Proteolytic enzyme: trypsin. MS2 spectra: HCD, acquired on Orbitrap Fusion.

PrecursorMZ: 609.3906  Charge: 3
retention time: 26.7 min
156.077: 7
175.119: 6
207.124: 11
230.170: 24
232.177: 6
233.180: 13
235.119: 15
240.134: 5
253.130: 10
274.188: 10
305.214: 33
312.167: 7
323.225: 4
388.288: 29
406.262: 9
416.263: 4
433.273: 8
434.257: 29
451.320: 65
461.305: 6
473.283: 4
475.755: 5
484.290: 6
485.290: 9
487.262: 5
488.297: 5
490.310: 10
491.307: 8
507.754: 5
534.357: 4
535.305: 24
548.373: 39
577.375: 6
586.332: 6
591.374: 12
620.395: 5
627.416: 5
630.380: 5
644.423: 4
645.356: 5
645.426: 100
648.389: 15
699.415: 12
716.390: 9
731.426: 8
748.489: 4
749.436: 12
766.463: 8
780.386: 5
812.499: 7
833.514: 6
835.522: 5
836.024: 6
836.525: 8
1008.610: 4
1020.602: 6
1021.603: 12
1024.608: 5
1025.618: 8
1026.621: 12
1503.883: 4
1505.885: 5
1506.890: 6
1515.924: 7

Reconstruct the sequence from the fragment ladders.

A neutral mass of 1825.150 Da follows from the precursor at m/z 609.3906 with charge 3+.

Beginning at water plus a proton (19.018), read the y ions from the C-terminus:
y1 451.320: +432.302 = K(+304.21)
y2 548.373: +97.053 = P
y3 645.426: +97.053 = P
Between the last y ion and the whole peptide (MH+): 1180.73 = an unassigned stretch

b-ion ladder, read starting at the N-terminus, from a single proton (1.007):
b1 434.257: +433.250 = E with the terminal +304.21
b2 535.305: +101.048 = T
b3 648.389: +113.084 = L/I
b4 749.436: +101.047 = T

Across the two ladders, b 749.436 to the complement of y 645.426: 432.30 = K(+304.21)

Assigned peptide [TMTpro]-ETITK[TMTpro]PPK[TMTpro], theoretical mass 1825.149 Da. Telling L from I takes more than these masses.

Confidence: 99%
Peak annotations: whole tag = 305.21, a1 = 406.26, b1 = 434.26, y1 = 451.32, int TK[TMTpro] = 534.36, b2 = 535.31, y2 = 548.37, b5++ = 591.37, a3 = 620.40, y3-H2O = 627.42, b3-H2O = 630.38, y3 = 645.43, b3 = 648.39, b4-H2O = 731.43, int TITK[TMTpro] = 748.49, b4 = 749.44